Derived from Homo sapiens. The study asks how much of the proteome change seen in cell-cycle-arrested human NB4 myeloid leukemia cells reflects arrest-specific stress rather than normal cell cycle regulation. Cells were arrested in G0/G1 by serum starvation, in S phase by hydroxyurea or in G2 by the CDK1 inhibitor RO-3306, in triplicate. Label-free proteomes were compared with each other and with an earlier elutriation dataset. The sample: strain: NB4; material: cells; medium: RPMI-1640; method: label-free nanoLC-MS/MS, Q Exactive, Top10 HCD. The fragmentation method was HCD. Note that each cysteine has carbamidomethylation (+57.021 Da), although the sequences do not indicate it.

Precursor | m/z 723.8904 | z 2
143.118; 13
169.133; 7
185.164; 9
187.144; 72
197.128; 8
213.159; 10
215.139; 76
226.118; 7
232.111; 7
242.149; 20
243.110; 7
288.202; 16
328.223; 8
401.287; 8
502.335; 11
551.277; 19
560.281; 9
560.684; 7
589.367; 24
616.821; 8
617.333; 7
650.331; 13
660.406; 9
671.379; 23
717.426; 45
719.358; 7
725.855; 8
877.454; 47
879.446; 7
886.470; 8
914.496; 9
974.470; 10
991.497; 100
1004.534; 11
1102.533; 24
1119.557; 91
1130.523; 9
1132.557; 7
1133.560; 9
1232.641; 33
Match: TLIQNCGASTIRL
Assignment confidence: almost certain, 99%
Lower-ranked matches: none
Theoretical neutral mass: 1445.7660 Da; Precursor mass error: +0.1 ppm; Intensity explained: 79%; Protein: T-complex protein 1 subunit gamma (CCT3, P49368); Organism: Homo sapiens; Neutral mass: 1445.766 Da
What each peak is: 991.497: y9+ | 1119.557: y10+ | 215.139: b2+ | 187.144: a2+ | 877.454: y8+ | 717.426: y7+ | 1232.641: y11+ | 589.367: y5+ | 1102.533: y10-NH3+ | 242.149: IQ internal | 551.277: y10-H2O++ | 288.202: y2+ | 502.335: y4+ | 974.470: y9-NH3+ | 560.281: y10++ | 660.406: y6+ | 197.128: b2-H2O+ | 328.223: b3+ | 616.821: y11++ | 401.287: y3+ | 243.110: QN internal